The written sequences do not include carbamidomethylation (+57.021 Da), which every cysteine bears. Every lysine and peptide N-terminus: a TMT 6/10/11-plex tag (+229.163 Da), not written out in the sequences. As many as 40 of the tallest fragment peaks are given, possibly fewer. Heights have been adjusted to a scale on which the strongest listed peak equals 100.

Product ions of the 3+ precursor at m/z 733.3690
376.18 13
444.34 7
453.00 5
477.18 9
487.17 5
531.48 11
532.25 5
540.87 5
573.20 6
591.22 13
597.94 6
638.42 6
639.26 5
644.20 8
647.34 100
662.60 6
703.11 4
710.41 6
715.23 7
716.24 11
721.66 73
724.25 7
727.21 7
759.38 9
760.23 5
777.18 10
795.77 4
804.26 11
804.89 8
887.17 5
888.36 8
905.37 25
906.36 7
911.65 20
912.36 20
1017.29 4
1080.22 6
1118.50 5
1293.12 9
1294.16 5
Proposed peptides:
  SSDGASSSTANVQDANTK: highly likely, 90%
Elemental formula: C82[13C]8H150N24[15N]2O37 | Theoretical neutral mass: 2197.0864 Da | Precursor mass error: -0.6 ppm | Bond coverage: 7 of 17 | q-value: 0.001 | Source protein: 17S U2 SnRNP complex component HTATSF1 (Htatsf1, Q8BGC0) | Residues: 79-96 | Taxon: Mus musculus | Precursor neutral mass: 2197.085 Da | Cleavage: one end was not made by the enzyme | Residues whose order the peaks leave open: S1-A10, D14-A15
Interpreted peaks:
376.18: y_1
477.18: y_2
531.48: b_10-H2O++
540.87: b_10++
573.20: y_3-H2O
591.22: y_3
597.94: b_11++
638.42: b_12-H2O++
644.20: y_4-H2O
647.34: b_12++ or b_5
716.24: b_6-H2O
759.38: y_5-H2O
777.18: y_5
804.26: b_15++
888.36: y_6-NH3
905.37: y_6
906.36: y_6 iso1
912.36: b_17++
1080.22: b_10
1118.50: y_8

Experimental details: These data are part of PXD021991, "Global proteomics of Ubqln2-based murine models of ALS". The study covers Homo sapiens and Mus musculus. Conditions of this sample: material: hippocampus; tmt channels: Ubqln2 knockout and wild type littermates mixed; method: TMT10-plex SPS-MS3, Orbitrap Fusion; fraction: 7. Proteins were proteolysed with trypsin. Fragmentation method: CID. Fragments were measured at unit resolution, so match them within 0.5 m/z.